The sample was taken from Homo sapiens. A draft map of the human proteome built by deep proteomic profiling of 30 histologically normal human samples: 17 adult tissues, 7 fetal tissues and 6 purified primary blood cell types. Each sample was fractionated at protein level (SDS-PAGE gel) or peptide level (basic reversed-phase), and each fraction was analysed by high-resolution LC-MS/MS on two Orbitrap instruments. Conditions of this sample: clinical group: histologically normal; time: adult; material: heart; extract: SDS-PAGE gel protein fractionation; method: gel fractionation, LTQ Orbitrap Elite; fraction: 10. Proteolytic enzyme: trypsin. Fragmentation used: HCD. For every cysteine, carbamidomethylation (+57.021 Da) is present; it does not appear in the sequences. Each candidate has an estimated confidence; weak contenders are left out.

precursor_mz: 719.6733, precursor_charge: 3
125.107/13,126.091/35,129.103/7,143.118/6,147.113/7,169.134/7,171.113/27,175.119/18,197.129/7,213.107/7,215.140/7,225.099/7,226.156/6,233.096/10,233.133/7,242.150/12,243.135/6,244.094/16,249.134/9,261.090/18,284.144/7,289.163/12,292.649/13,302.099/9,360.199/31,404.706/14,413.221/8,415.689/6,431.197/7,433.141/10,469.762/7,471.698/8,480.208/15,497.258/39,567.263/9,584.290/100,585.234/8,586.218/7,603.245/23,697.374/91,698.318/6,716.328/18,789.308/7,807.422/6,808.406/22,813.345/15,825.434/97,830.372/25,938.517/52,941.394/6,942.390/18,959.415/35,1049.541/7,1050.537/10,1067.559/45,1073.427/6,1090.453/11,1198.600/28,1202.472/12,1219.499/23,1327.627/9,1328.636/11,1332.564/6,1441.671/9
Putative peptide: (ac)-KMEGDLNEMEIQLSHANR
Chance of being right: 99%
Also possible: none close
Modifications: acetylation on the N-terminus; Chemical formula: C88H145N27O32S2; Theoretical neutral mass: 2155.9990 Da; Mass error: -0.4 ppm; Share of listed intensity explained: 87%; Bonds covered: 15 of 17
Annotated peaks:
125.107/13 = none,126.091/35 = none,129.103/7 = none,143.118/6 = a1,147.113/7 = none,169.134/7 = none,171.113/27 = b1,175.119/18 = y1,197.129/7 = none,213.107/7 = none,215.140/7 = int(EI-CO),225.099/7 = int(SH),226.156/6 = none,233.096/10 = int(ME-CO),233.133/7 = none,242.150/12 = int(IQ),243.135/6 = int(EI),244.094/16 = int(NE),249.134/9 = y4 2+,261.090/18 = int(ME),284.144/7 = b2-H2O,289.163/12 = y2,292.649/13 = y5 2+,302.099/9 = int(EGD),360.199/31 = y3,404.706/14 = y7-NH3 2+,413.221/8 = y7 2+,415.689/6 = b7 2+,431.197/7 = b3,433.141/10 = int(MEGD),469.762/7 = y8 2+,471.698/8 = b8-NH3 2+,480.208/15 = b8 2+,497.258/39 = y4,567.263/9 = y5-NH3,584.290/100 = y5,585.234/8 = b5-H2O,586.218/7 = b5-NH3,603.245/23 = b5,697.374/91 = y6,698.318/6 = b6-H2O,716.328/18 = b6,789.308/7 = none,807.422/6 = y7-H2O,808.406/22 = y7-NH3,813.345/15 = b7-NH3,825.434/97 = y7,830.372/25 = b7,938.517/52 = y8,941.394/6 = none,942.390/18 = b8-NH3,959.415/35 = b8,1049.541/7 = y9-H2O,1050.537/10 = y9-NH3,1067.559/45 = y9,1073.427/6 = b9-NH3,1090.453/11 = b9,1198.600/28 = y10,1202.472/12 = b10-NH3,1219.499/23 = b10,1327.627/9 = none,1328.636/11 = none,1332.564/6 = none,1441.671/9 = none